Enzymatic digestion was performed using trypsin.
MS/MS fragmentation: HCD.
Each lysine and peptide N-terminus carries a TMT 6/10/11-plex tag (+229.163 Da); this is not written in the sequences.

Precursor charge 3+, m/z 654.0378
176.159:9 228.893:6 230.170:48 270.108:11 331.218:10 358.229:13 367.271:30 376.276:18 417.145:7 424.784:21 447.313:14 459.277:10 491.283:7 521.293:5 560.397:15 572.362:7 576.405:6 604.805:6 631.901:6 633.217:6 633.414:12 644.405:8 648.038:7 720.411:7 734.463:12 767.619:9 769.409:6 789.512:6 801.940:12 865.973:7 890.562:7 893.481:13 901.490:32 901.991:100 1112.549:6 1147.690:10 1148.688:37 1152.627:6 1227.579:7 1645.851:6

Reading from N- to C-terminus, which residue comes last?
That is lysine (K).

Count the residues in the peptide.
Residues: 10.

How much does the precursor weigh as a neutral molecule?
First m/z − 1.00728, then × 3: 1959.092 Da.

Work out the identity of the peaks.
  230.170 tag ion
  358.229 b1
  367.271 y2^2+
  376.276 y1
  424.784 y3^2+
  521.293 b2
  648.038 p-H2O^3+
  720.411 y8^2+
  769.409 b4
  801.940 y9^2+
  1112.549 b7
  1227.579 b8

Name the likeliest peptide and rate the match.
QYTFVEDDKK [almost certain, 99%]

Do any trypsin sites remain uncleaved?
1 found, after K9.

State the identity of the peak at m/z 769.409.
Peak m/z 769.409 -> b4: the first 4 residues (QYTF), charge 1+.

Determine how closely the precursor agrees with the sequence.
The theoretical value, m/z 654.0380, yields a relative error of -0.3 ppm.